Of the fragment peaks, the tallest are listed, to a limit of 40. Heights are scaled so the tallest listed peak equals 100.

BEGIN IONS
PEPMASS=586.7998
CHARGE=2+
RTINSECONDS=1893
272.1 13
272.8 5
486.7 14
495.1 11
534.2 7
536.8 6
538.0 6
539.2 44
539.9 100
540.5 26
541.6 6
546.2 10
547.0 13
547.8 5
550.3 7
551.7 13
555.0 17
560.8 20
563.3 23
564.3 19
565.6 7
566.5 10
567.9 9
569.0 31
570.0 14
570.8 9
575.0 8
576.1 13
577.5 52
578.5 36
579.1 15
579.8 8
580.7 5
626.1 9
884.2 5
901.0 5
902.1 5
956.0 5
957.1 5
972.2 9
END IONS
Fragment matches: nothing assigned
Best match: no confident match
Neutral mass: 1171.585 Da

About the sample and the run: Proteins were proteolysed with trypsin. Fragmentation technique: CID. MS2 resolution: low (0.5 m/z tolerance).